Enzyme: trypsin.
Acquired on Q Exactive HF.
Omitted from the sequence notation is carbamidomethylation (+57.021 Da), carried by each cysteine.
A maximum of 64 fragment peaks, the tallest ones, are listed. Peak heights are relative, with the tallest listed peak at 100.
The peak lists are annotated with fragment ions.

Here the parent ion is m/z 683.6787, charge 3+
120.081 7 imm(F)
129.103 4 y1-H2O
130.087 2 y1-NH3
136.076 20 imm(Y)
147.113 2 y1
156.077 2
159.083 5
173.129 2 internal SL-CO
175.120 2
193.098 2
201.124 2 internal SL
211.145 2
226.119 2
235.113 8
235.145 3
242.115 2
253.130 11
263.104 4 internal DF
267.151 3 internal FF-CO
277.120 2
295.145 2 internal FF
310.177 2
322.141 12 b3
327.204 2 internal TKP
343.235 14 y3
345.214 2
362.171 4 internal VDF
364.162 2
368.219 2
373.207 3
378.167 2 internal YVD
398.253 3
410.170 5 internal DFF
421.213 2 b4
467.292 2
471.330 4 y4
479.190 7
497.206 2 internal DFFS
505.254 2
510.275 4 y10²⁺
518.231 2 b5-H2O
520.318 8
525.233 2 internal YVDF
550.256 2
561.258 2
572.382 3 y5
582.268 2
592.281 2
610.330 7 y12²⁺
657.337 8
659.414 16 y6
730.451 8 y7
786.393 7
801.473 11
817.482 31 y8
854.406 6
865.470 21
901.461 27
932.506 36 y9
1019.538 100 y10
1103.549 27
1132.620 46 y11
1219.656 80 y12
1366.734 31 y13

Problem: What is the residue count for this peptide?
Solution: It contains 19 residues.

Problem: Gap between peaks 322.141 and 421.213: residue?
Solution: The two peaks differ by 99.072; this matches valine (V), residue mass 99.068.

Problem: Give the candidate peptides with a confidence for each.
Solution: TGYVDFFSLSDSASTKPVK
How sure: 99%